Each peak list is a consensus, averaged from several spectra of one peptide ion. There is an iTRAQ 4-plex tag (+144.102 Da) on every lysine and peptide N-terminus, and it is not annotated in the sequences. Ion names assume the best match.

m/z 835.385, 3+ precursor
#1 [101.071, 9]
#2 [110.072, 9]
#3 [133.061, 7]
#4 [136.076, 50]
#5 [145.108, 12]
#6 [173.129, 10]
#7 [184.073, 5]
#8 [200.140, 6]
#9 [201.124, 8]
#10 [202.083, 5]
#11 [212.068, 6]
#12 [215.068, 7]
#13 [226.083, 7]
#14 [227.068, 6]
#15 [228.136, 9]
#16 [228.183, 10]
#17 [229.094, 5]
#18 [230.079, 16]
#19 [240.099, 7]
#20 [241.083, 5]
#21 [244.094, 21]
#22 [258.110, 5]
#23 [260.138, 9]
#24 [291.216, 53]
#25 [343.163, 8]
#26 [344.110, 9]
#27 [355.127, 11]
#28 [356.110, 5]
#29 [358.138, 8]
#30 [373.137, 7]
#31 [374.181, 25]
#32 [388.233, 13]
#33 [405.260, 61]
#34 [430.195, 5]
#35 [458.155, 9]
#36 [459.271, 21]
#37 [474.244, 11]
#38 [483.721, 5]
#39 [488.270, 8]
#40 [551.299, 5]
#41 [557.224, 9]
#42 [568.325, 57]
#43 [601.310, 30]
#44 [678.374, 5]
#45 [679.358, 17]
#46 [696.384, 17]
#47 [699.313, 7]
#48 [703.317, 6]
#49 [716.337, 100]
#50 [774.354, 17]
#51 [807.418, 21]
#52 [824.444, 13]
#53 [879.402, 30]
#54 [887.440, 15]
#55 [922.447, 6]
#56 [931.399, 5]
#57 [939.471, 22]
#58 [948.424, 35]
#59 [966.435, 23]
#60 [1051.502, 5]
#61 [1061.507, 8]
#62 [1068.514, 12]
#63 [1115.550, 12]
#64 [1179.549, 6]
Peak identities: 291.22: y1 | 405.26: y2 | 568.33: y3 | 696.38: y4 | 824.44: y5 | 939.47: y6 | 1068.51: y7 | 260.14: b1 | 374.18: b2 | 601.31: b4 | 716.34: b5 | 879.40: b6 | 966.44: b7 | 388.23: y2-NH3 | 551.30: y3-NH3 | 678.37: y4-H2O | 679.36: y4-NH3 | 807.42: y5-NH3 | 922.45: y6-NH3 | 1179.55: y8-NH3 | 699.31: b5-NH3 | 948.42: b7-H2O | 1061.51: b8-H2O | 459.27: a3 | 173.13: int(SL-CO) | 200.14: int(NI-CO) | 201.12: int(SL) | 202.08: int(ND-CO) | 228.14: int(NI) | 230.08: int(ND) | 240.10: int(QE-H2O) | 244.09: int(DQ) | 258.11: int(QE) | 343.16: int(IND) | 355.13: int(DQE-H2O) | 358.14: int(NDQ) | 373.14: int(DQE) | 430.20: int(SLND) | 101.07: imm(Q) | 136.08: imm(Y) | 145.11: cleaved tag
ID: DNINDYSLNDQEDQQYNK
Match confidence: secure, 99%
Modified residues: only the fixed ones
Elemental formula: C99[13C]6H158N28[15N]2O41
Calculated monoisotopic mass: 2503.1343 Da
Matched intensity: 81%
Bonds covered: 13 of 17

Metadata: Origin (species): Plasmodium falciparum. For these spectra the fragmentation method was HCD.